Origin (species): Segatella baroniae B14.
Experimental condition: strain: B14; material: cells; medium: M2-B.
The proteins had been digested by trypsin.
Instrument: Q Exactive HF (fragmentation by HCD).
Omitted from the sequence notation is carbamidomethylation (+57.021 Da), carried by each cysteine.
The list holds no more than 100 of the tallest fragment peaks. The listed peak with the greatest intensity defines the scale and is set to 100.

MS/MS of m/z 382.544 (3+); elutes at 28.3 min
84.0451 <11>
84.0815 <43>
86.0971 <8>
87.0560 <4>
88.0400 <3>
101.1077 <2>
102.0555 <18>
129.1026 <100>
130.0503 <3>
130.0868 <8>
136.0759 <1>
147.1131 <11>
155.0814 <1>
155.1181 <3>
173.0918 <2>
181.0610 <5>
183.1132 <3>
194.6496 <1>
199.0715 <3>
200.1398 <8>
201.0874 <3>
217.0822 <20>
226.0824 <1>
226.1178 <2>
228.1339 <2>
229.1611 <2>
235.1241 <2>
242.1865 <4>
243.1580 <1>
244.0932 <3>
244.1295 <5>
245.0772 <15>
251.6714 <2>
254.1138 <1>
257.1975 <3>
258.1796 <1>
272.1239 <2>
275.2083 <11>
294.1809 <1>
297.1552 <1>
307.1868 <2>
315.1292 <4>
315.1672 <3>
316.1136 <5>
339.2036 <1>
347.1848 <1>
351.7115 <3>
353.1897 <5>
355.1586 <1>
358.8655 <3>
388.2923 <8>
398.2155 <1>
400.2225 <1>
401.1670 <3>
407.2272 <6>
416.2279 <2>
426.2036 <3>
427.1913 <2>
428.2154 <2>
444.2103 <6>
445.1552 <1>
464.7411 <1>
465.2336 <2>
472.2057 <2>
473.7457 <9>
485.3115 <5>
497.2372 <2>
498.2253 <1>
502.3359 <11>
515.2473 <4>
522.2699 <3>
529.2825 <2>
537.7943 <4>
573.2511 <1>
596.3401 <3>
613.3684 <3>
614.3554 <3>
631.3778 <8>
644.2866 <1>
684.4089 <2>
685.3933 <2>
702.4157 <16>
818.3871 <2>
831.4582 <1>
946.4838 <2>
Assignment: QSVETVGAINK
Certainty: 0.90
Formula: C48H84N14O18
Theoretical neutral mass: 1144.6088 Da
Explained intensity: 54%
Bonds covered: 3 of 10
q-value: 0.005
Stretches of unproven order: Q1-V3, T5-N10
Peak assignments:
84.0451 → imm E-H2O
84.0815 → imm K-NH3
86.0971 → imm L/I
87.0560 → imm N
101.1077 → imm K
102.0555 → imm E
129.1026 → y1-H2O+
130.0868 → y1-NH3+
147.1131 → y1+
199.0715 → b2-NH3+
244.1295 → y2-NH3+
297.1552 → b3-H2O+
315.1672 → b3+
351.7115 → y7++
407.2272 → y8-H2O++
426.2036 → b4-H2O+
444.2103 → b4+
684.4089 → y7-H2O+
685.3933 → y7-NH3+
702.4157 → y7+
831.4582 → y8+